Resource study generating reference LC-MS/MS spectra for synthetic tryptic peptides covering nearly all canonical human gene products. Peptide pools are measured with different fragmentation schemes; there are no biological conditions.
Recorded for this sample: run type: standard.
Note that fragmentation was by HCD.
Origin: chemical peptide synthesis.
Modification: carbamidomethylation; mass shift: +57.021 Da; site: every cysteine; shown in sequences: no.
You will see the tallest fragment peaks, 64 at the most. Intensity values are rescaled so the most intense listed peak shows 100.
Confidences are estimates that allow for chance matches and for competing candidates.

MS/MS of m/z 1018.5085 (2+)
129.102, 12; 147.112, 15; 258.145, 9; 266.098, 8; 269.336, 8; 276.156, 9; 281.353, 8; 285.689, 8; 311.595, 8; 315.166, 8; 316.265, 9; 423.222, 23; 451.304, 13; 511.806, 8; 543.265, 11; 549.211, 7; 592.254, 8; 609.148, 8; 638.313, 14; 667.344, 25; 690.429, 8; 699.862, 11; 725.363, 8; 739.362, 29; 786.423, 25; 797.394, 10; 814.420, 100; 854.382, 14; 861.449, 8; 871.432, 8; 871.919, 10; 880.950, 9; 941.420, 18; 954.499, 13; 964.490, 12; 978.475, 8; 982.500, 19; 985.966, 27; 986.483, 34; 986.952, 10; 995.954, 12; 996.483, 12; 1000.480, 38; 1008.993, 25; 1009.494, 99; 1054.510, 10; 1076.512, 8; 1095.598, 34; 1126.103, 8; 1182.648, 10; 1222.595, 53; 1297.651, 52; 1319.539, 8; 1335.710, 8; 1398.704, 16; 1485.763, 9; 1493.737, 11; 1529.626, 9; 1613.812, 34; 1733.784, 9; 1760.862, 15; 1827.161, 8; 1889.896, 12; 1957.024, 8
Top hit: RAWEASLPALSDTSQFEK
ID confidence: 0.99
Other candidates: none close
Elemental formula: C90H138N24O30 | Matched intensity: 63%
Matched peaks:
y1	147.112
y2	276.156
y3	423.222
y5	638.313
y6	739.362
y7	854.382
y8	941.420
y9	1054.510
y11	1222.595
y14	1493.737
b4	543.265
b7	814.420
b9	982.500
b10	1095.598
b11	1182.648
b12	1297.651
b13	1398.704
b13++	699.862
b15	1613.812
b16	1760.862
b16++	880.950
b17	1889.896
y1-H2O	129.102
y2-H2O	258.145
b7-NH3	797.394
b9-H2O	964.490
b16-H2O++	871.919
a7	786.423
p-H2O++	1009.494